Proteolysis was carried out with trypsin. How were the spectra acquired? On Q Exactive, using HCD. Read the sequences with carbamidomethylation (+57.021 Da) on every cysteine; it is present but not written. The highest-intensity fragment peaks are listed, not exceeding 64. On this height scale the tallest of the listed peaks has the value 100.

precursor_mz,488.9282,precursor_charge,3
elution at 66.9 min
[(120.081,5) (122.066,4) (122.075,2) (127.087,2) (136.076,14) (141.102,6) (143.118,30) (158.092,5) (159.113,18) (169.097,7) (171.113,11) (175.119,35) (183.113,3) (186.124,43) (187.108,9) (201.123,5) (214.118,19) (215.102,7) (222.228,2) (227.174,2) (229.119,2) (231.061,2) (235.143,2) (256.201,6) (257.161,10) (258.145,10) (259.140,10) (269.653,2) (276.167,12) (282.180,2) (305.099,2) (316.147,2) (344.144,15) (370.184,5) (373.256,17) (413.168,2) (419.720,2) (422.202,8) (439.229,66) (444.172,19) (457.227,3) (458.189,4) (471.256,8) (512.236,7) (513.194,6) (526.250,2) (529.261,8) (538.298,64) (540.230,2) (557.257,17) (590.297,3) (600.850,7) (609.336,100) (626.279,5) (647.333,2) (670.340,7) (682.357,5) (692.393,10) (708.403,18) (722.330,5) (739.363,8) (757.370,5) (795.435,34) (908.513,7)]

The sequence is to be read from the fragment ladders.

At charge 3+, a precursor m/z of 488.9282 gives a neutral mass of 1463.763 Da.

y ladder, read from the C-terminal end, beginning with water plus a proton (19.018):
y1 175.119: +156.101 = R
y2 276.167: +101.048 = T
y3 439.229: +163.062 = Y
y4 538.298: +99.069 = V
y5 609.336: +71.038 = A
y6 708.403: +99.067 = V
y7 795.435: +87.032 = S
y8 908.513: +113.078 = L/I
How far from the last y ion to MH+? 556.26 = an unread stretch

In the b series, reading runs from the N-terminus and begins at a proton (1.007):
b2 214.118: +213.111 = a gap that fits G + R, or N + V (order open)
b4 444.172: +230.054 = possibly D + D
b5 557.257: +113.085 = L/I
b6 670.340: +113.083 = L/I
b7 757.370: +87.030 = S

So far the sequence reads {213.111}{230.054}LLSVAVYTR, with masses in place of the unread parts. L is written for L/I.

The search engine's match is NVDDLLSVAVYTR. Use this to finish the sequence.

Gap 213.111 -> NV (213.111)
Gap 230.054 -> DD (230.054)
The peptide's calculated mass is 1463.762 Da.

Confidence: 0.99
Fragment assignments: {"immonium Y": 136.076, "int VA-CO": 143.118, "y1-NH3": 158.092, "int SV-CO": 159.113, "int SV-H2O": 169.097, "int VA": 171.113, "y1": 175.119, "int LS-H2O": 183.113, "a2": 186.124, "int SV": 187.108, "int LS": 201.123, "b2": 214.118, "int VD": 215.102, "int LL": 227.174, "int DL": 229.119, "int DD": 231.061, "int SVA": 258.145, "y2-NH3": 259.140, "y4^2": 269.653, "y2": 276.167, "int DDL": 344.144, "y3-NH3": 422.202, "y3": 439.229, "b4": 444.172, "int DDLL": 457.227, "a5": 529.261, "y4": 538.298, "b5-NH3": 540.230, "b5": 557.257, "y5": 609.336, "b6": 670.340, "y6": 708.403, "b7-H2O": 739.363, "b7": 757.370, "y7": 795.435, "y8": 908.513}